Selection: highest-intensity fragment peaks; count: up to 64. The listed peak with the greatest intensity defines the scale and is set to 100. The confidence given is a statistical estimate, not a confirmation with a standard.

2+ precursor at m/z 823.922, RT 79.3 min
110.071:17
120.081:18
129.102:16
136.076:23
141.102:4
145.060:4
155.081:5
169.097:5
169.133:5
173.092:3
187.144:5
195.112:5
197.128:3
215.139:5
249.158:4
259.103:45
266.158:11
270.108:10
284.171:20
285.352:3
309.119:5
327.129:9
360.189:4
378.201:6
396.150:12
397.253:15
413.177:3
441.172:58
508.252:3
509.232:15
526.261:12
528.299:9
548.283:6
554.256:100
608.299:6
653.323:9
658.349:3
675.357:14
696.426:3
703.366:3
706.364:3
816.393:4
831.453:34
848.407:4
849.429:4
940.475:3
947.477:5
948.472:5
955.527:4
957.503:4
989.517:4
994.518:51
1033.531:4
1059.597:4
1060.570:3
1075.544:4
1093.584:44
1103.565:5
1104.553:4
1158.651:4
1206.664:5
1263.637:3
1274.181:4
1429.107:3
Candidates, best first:
1. (pyro)-QASGNIVYGVFMLHK (confident, 99%)
Modifications: cyclisation to pyroglutamate on the N-terminus
Chemical formula: C76H115N19O20S
Calculated mass: 1645.8286 Da
Backbone bonds with an ion: 10 of 14
Species: Homo sapiens
Precursor neutral mass: 1645.829 Da
Stretches of unproven order: Q1-S3, G9-V10, H14-K15
Fragment matches: 284.171 = y2, 397.253 = y3, 528.299 = y4, 675.357 = y5, 831.453 = y7, 994.518 = y8, 1093.584 = y9, 1206.664 = y10, 270.108 = b3, 327.129 = b4, 441.172 = b5, 554.256 = b6, 653.323 = b7, 816.393 = b8, 129.102 = y1-18, 266.158 = y2-18, 309.119 = b4-18, 155.081 = a2, 413.177 = a5, 526.261 = a6, 145.060 = internal SG, 259.103 = internal SGN, 110.071 = immonium H, 120.081 = immonium F, 136.076 = immonium Y

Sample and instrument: Taxon: Homo sapiens. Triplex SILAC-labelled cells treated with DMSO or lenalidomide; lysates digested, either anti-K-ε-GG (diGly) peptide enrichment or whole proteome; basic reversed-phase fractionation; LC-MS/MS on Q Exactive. Recorded for this sample: extract: diGly (K-epsilon-GG) ubiquitin remnant enrichment; method: triplex SILAC (light/medium/heavy), basic reversed-phase fractionation, Q Exactive; silac mix: light lenalidomide 1 uM, medium lenalidomide 0.1 uM, heavy DMSO; fraction: 5. Protein cleavage by trypsin. Spectra were acquired by HCD fragmentation.